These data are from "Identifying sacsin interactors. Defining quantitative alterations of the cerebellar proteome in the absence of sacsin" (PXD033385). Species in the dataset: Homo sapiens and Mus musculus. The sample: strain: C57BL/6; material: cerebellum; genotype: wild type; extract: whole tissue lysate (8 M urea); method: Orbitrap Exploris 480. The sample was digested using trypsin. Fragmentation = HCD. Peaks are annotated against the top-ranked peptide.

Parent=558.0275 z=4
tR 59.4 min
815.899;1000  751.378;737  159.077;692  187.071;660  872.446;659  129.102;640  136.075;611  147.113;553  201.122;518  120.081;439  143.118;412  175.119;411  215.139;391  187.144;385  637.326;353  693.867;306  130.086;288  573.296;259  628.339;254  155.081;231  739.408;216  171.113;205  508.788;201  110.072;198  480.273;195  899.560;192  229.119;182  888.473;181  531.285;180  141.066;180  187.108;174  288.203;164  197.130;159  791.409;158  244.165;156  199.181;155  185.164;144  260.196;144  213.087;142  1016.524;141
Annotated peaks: {"815.90": "y14(2+)", "751.38": "y13(2+)", "159.08": "a2", "187.07": "b2", "872.45": "y15(2+)", "136.08": "imm(Y)", "201.12": "int(DL-28)", "143.12": "int(GI-28)", "175.12": "y1", "637.33": "y11(2+)", "693.87": "y12(2+)", "573.30": "y10(2+)", "171.11": "int(GI)", "110.07": "imm(H)", "229.12": "int(DL)", "288.20": "y2"}
Likeliest peptide: DAEGILEDLQSYRGAGHEIR [highly likely, 90%]
Mods: none
Calculated mass: 2228.0822 Da
Matched intensity: 56%
Cleavages seen: 9 of 19
Observed mass: 2228.081 Da
Order not shown by the fragments: D1-A2, E3-I5, S11-E18